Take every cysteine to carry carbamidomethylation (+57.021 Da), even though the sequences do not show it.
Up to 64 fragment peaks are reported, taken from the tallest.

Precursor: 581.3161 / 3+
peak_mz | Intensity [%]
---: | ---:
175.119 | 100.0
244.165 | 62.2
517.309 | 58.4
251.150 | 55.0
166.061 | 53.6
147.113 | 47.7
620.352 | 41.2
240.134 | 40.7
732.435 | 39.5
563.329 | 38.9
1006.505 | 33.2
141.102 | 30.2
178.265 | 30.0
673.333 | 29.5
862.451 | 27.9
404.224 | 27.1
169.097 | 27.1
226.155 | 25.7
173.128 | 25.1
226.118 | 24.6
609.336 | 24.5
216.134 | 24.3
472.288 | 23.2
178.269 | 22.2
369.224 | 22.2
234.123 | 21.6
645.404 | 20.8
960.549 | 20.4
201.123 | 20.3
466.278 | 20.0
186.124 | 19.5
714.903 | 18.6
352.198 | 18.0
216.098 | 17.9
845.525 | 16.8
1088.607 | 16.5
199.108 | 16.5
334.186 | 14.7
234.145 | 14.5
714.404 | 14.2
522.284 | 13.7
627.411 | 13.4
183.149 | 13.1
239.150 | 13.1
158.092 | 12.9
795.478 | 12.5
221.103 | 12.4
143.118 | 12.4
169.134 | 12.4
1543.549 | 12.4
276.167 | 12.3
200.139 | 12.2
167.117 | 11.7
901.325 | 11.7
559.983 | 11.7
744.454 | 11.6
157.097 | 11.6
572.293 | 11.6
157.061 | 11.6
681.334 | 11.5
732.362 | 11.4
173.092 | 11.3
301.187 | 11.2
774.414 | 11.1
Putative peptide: IHM(ox)QKQDLSKLQTR - 0.99
Modifications: oxidation on M3; Elemental formula: C73H128N24O23S; Theoretical neutral mass: 1740.9305 Da; Error: -2.3 ppm; Share of listed intensity explained: 27%; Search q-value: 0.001; Protein's organism: Homo sapiens; Observed mass: 1740.926 Da; Order not fixed by the main ion series: I1-H2, M3-K5
What each peak is:
158.09 → y1-NH3
175.12 → y1
251.15 → b2
276.17 → y2
334.19 → b3-CH4SO
404.22 → y3
517.31 → y4
559.98 → precursor-CH4SO+++
645.40 → y5
732.44 → y6
845.53 → y7
960.55 → y8
1088.61 → y9

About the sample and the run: Origin (species): Homo sapiens. Proteolytic enzyme: trypsin. Note that the data were acquired on Orbitrap Fusion Lumos with HCD fragmentation.